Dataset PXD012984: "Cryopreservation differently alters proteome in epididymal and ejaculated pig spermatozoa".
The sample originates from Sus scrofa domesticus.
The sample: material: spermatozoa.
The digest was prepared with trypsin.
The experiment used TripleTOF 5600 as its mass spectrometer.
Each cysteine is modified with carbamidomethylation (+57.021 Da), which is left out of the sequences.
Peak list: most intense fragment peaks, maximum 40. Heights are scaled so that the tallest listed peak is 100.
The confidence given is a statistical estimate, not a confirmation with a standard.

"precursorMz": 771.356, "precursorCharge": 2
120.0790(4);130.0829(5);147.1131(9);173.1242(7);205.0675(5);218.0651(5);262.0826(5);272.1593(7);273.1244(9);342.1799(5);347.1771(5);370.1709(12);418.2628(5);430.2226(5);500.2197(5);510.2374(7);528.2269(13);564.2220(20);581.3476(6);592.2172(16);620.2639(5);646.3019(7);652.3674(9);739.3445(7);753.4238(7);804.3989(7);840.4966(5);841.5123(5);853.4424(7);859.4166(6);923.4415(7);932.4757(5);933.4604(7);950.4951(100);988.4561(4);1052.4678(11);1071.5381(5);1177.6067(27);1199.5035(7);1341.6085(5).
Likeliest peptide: GCM[Oxidation]GGLPSNAYSAIK, 90%
Formula: C64H104N18O22S2
Calculated monoisotopic mass: 1540.7014 Da
Intensity explained: 49%
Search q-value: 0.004
Neutral mass: 1540.697 Da
Ions assigned:
950.50 → y9
592.22 → b6
528.23 → b6-CH4SO
370.17 → internal PSNA
652.37 → y6
147.11 → y1
272.16 → internal SAI
933.46 → y9-NH3
853.44 → y8
418.26 → y4
620.26 → internal PSNAYS
932.48 → y9-H2O